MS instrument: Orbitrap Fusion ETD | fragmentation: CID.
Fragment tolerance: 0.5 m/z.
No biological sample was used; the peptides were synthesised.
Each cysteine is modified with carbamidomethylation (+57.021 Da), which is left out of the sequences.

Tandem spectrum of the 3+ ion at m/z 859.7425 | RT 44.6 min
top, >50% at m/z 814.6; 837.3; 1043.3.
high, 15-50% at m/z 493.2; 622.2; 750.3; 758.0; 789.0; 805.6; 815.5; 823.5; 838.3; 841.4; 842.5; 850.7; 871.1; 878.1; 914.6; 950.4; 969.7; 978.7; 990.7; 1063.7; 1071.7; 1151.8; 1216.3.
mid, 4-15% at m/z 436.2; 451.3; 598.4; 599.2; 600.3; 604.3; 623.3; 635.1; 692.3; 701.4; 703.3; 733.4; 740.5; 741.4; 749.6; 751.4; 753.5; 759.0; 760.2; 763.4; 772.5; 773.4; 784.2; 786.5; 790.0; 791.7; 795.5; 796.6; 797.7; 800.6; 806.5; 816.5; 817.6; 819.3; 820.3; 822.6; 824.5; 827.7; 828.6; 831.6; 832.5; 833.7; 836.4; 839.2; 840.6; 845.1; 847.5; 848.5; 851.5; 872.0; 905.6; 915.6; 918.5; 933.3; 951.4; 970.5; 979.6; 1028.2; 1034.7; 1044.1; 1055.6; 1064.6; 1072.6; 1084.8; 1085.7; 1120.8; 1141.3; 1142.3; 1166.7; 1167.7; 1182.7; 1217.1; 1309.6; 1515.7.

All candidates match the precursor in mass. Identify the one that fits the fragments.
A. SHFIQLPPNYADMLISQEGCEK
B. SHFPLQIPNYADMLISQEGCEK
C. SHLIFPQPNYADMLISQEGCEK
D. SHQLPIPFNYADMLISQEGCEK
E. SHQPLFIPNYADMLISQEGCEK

Selected: C, SHLIFPQPNYADMLISQEGCEK. b and y ions matched in the spectrum: 24 for A, 24 for B, 28 for C, 24 for D and 25 for E.

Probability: 0.99
Ion assignments: 436.2 is y3+, 451.3 is b4+, 493.2 is y4+, 598.4 is b5+, 604.3 is y5-H2O+, 622.2 is y5+, 623.3 is y5+ 13C, 692.3 is b12++, 750.3 is y6+, 751.4 is y6+ 13C, 758.0 is b13++, 772.5 is y13++, 795.5 is a7+, 814.6 is b14++, 819.3 is y7-H2O+, 823.5 is b7+, 824.5 is b7+ 13C, 837.3 is y7+, 838.3 is y7+ 13C, 871.1 is b15++, 878.1 is y15++, 905.6 is b16-H2O++, 914.6 is b16++, 950.4 is y8+, 951.4 is y8+ 13C, 978.7 is b17++, 990.7 is y17++, 1043.3 is b18++, 1071.7 is b19++, 1151.8 is b20++, 1216.3 is b21++, 1309.6 is y11+